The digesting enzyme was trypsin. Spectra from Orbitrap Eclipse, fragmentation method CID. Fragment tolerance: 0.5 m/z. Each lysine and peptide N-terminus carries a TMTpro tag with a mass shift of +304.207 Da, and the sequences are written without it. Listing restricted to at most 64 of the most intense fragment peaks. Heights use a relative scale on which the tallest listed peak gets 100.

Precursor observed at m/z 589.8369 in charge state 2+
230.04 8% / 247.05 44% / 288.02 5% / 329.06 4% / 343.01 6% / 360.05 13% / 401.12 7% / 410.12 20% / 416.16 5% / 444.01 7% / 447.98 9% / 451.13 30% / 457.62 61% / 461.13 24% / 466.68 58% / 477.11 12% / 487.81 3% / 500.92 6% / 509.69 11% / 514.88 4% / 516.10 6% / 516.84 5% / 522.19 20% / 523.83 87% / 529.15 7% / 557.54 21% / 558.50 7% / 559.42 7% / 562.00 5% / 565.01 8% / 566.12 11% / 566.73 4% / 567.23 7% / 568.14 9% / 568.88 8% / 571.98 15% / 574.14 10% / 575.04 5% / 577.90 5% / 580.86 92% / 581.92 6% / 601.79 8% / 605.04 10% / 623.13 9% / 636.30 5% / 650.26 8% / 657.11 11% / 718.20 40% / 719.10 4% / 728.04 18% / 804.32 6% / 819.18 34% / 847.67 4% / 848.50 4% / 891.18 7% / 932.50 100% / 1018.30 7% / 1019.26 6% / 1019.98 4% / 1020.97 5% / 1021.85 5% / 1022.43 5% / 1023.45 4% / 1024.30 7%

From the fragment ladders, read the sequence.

Neutral precursor mass: 1177.659 Da, from m/z 589.8369 at charge 2+.

y ladder (C-terminus first), start = water + proton (19.018):
y2 247.05: +228.03 = a gap that could be D + L/I, or E + V, or M + P, or N + N
y3 360.05: +113.00 = L/I
y4 461.13: +101.08 = T
y5 574.14: +113.01 = L/I
Difference between MH+ and the last y ion: 604.53 = a gap that could be H + Y, or N + W, after taking off the terminal +304.21

b series, N-terminal end first, starting from the mass of a proton (1.007):
b2 477.11: +476.10 = a gap that could be A + T, or D + G, after taking off the terminal +304.21
b3 605.04: +127.93 = Q
b4 718.20: +113.16 = L/I
b5 819.18: +100.98 = T
b6 932.50: +113.32 = L/I
MH+ less water exceeds the last b ion by 228.16, corresponding to a gap that could be D + L/I, or E + V, or M + P, or N + N

From these steps alone: [476.10]QLTL[228.03]. L stands for leucine or isoleucine, which have the same mass.

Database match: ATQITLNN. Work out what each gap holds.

476.10 = [+304.2071]-AT (calculated 476.292)
228.03 = NN (calculated 228.086)
The peptide's calculated mass is 1177.663 Da.

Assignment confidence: 98%
Marked peaks: 247.05 [y2], 343.01 [y3-NH3], 360.05 [y3], 444.01 [y4-NH3], 461.13 [y4], 477.11 [b2], 574.14 [y5], 575.04 [y5 M+1], 580.86 [precursor-H2O^2+], 605.04 [b3], 718.20 [b4], 719.10 [b4 M+1], 819.18 [b5], 932.50 [b6]